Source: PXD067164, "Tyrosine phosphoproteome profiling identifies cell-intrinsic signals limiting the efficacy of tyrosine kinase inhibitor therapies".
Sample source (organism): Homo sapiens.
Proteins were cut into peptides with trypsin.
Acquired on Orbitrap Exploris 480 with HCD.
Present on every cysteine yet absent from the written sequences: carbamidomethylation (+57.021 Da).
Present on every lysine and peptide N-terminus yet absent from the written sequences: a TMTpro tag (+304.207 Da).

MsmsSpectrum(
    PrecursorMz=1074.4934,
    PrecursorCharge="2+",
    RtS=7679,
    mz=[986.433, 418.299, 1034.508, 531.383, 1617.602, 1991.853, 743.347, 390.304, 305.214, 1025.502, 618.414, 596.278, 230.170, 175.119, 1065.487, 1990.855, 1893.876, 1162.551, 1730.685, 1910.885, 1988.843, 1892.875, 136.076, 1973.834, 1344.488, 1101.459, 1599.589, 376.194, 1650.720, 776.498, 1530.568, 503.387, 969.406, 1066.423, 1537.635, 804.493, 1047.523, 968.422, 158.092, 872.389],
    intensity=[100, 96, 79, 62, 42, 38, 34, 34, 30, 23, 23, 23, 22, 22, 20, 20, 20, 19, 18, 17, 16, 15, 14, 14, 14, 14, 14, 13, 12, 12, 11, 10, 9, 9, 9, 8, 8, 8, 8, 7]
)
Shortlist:
* LISWY[Phospho]DNEFGYSNR (0.99)
Modified residues: phosphorylation on Y5
Chemical formula: C89[13C]7H136N21[15N]2O31P
Share of listed intensity explained: 72%
Source protein: Glyceraldehyde-3-phosphate dehydrogenase (GAPDH, P04406)
Protein positions: 310-323
Taxon: Homo sapiens
Order not fixed by the main ion series: G10-Y11, S12-N13
What each peak is: 175.119 (y1); 376.194 (y3); 596.278 (y5); 743.347 (y6); 872.389 (y7); 986.433 (y8); 1101.459 (y9); 1344.488 (y10); 1530.568 (y11); 1617.602 (y12); 1730.685 (y13); 418.299 (b1); 531.383 (b2); 618.414 (b3); 804.493 (b4); 1047.523 (b5); 1162.551 (b6); 158.092 (y1-NH3); 968.422 (y8-H2O); 969.406 (y8-NH3); 1599.589 (y12-H2O); 390.304 (a1); 503.387 (a2); 776.498 (a4); 1025.502 (prec-H3PO4 2+); 1065.487 (prec-H2O 2+); 136.076 (Imm-Y); 305.214 (intact tag)